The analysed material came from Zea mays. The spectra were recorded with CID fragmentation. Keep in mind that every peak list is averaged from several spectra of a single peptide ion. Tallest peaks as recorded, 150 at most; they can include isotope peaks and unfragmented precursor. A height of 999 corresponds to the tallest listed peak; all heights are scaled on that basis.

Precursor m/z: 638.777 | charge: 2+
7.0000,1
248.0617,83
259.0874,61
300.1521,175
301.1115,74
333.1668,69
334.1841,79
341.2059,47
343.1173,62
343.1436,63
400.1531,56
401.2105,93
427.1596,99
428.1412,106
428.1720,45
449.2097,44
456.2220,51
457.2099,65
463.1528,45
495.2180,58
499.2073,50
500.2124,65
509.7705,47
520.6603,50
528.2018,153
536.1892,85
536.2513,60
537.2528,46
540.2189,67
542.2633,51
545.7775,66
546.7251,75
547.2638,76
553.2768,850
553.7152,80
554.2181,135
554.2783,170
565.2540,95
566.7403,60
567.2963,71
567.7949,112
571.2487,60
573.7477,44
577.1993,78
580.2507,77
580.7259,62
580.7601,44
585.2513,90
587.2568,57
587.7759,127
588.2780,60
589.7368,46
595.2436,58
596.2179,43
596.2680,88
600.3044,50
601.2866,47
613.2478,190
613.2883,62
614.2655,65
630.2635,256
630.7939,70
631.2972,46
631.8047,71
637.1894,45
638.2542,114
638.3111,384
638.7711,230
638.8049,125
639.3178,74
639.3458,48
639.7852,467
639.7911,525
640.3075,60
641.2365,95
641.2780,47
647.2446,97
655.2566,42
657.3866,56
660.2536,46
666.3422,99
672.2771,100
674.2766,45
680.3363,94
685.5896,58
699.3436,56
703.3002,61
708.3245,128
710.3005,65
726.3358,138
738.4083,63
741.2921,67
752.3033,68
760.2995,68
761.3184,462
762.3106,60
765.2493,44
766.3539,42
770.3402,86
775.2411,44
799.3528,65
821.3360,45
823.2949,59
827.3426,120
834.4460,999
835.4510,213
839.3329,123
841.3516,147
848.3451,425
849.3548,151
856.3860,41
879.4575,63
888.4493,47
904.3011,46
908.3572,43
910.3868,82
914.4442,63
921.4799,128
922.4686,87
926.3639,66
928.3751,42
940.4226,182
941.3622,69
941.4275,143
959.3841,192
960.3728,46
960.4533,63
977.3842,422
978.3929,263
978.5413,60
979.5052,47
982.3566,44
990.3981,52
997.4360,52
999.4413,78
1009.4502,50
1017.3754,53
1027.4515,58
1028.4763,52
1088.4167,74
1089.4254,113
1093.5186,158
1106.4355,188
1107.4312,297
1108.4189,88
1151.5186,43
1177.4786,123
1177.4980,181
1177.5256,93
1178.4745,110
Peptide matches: {"VAEESSSHISC[+57.0215]A": "99%"}
Modified residues: carbamidomethylation on C11
Elemental formula: C50H81N15O22S
Monoisotopic mass: 1275.5401 Da
Bonds covered: 10 of 11
Order taken from the database: C11-A12
Fragment ions: b3 (300.1521), y10^2 (553.7152), b6-H2O (585.2513), y5 (587.2568), parent-NH3^2 (630.2635), parent^2 (638.7711), b7-H2O (672.2771), y6 (674.2766), y7 (761.3184), y7 13C (762.3106), a8 (799.3528), b8 (827.3426), y8 (848.3451), y8 13C (849.3548), b9 (940.4226), b9 13C (941.4275), y9-H2O (959.3841), y9-H2O 13C (960.3728), y9 (977.3842), y9 13C (978.3929), b10-H2O (1009.4502), b10 (1027.4515), y10-H2O (1088.4167), y10 (1106.4355), y11 (1177.4786), y11 13C (1178.4745)